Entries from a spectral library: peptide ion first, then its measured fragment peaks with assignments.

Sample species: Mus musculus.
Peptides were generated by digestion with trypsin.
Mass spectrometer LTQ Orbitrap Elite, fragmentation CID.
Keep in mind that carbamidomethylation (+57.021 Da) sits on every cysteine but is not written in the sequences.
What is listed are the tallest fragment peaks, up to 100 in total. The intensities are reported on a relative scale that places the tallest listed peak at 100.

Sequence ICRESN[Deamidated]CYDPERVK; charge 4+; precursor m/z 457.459
173.454 / 3
175.119 / 3
274.122 / 2 [b2]
276.064 / 3
279.097 / 2
284.167 / 3
293.172 / 5
305.686 / 4 [y5-H2O(2+)]
312.156 / 4
314.692 / 100 [y5(2+)]
323.654 / 2 [b5(2+)]
329.219 / 2
330.167 / 6
349.200 / 2
361.191 / 9
375.223 / 2
381.167 / 9 [b6(2+)]
388.544 / 2
392.214 / 79
394.514 / 2 [y9(3+)]
407.104 / 2
416.219 / 2
422.736 / 2
427.241 / 3
430.559 / 3
430.890 / 4
437.194 / 1
440.260 / 3
446.237 / 4
448.198 / 2
448.441 / 3
448.692 / 3
448.960 / 2
451.556 / 4
451.884 / 4
452.236 / 49
452.450 / 7
452.700 / 7
461.180 / 3 [b7(2+)]
461.688 / 3
467.567 / 3
470.216 / 1
473.571 / 6
492.904 / 2
493.233 / 2
493.578 / 3
493.903 / 2
495.577 / 2
495.766 / 14
495.908 / 2
498.302 / 2
498.808 / 3
498.905 / 20
499.239 / 23
500.282 / 2
501.245 / 2
505.256 / 2
511.750 / 2
512.253 / 2
514.271 / 2
517.251 / 14
518.571 / 8 [y12(3+)]
527.920 / 4
528.579 / 2
530.259 / 3
531.325 / 3 [y4]
533.753 / 13 [y8(2+)]
537.250 / 2
539.297 / 3
543.693 / 2
554.158 / 2 [N[Deamidated]CYD internal]
555.595 / 6
559.264 / 2 [b4]
566.247 / 2
570.932 / 2
571.263 / 3
571.916 / 35 [y13(3+)]
574.260 / 2
574.588 / 3
574.935 / 2
591.256 / 4
597.304 / 3
598.295 / 2
600.226 / 58 [b9(2+)]
603.267 / 2
603.924 / 2
604.789 / 1
613.294 / 10
621.311 / 2
628.379 / 6 [y5]
633.166 / 3
634.155 / 3
635.313 / 1
646.301 / 4 [b5]
648.244 / 2
651.175 / 15
761.323 / 2 [b6]
767.406 / 2
926.329 / 2
1086.365 / 2
Assignment confidence: 98%

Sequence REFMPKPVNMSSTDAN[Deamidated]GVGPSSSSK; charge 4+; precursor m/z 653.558
296.651 / 2 [y6(2+)]
325.161 / 2 [y7(2+)]
374.695 / 5 [y8(2+)]
395.204 / 2 [b6(2+)]
408.208 / 1 [y4]
460.720 / 4 [y10(2+)]
493.267 / 2 [b8(2+)]
495.245 / 1 [y5]
496.239 / 4 [y11(2+)]
534.921 / 1
540.921 / 2 [b14(3+)]
541.255 / 4 [b14(3+)+i]
544.597 / 1
564.260 / 1 [b4]
564.604 / 6 [b15(3+)]
592.294 / 22 [y6]
595.966 / 1
600.282 / 1
603.279 / 1
604.275 / 1 [y13(2+)]
609.027 / 3
609.274 / 4
612.625 / 2
613.531 / 2
613.782 / 1
615.810 / 2 [b10(2+)]
615.948 / 2
616.289 / 3
618.995 / 100
621.949 / 12 [b17(3+)]
622.284 / 17 [b17(3+)+i]
622.943 / 4
627.303 / 1
627.541 / 2
627.798 / 2
631.304 / 5 [y7-H2O]
632.977 / 1
633.967 / 2
634.532 / 2
637.292 / 2
638.307 / 1
639.639 / 5
639.969 / 9
640.543 / 1
641.989 / 2
642.308 / 2
642.964 / 1
643.302 / 4 [b5-H2O]
644.553 / 3
644.804 / 8
645.054 / 6
645.545 / 1
646.991 / 2
647.336 / 3
647.657 / 4
648.012 / 2
649.315 / 43 [y7]
655.643 / 1
659.327 / 2 [b11(2+)]
667.972 / 3
668.309 / 5
673.980 / 16 [b19(3+)]
702.843 / 2 [b12(2+)]
703.346 / 3 [b12(2+)+i]
730.360 / 2
735.331 / 2
748.383 / 9 [y8]
753.369 / 2 [b13(2+)]
758.688 / 2
764.382 / 3
790.915 / 2
800.381 / 1
805.731 / 3
810.880 / 10 [b14(2+)]
812.050 / 2
817.709 / 1
820.914 / 1
822.370 / 1 [b24(3+)]
846.397 / 9 [b15(2+)]
856.919 / 2
904.410 / 2
907.423 / 1
920.432 / 5 [y10]
923.422 / 2 [b17-H2O(2+)]
932.422 / 33 [b17(2+)]
981.958 / 2 [b18(2+)]
991.470 / 1 [y11]
1001.463 / 1 [b19-H2O(2+)]
1001.949 / 1 [b19-NH3(2+)]
1010.460 / 2 [b19(2+)]
1010.970 / 3 [b19(2+)+i]
Assignment confidence: 95%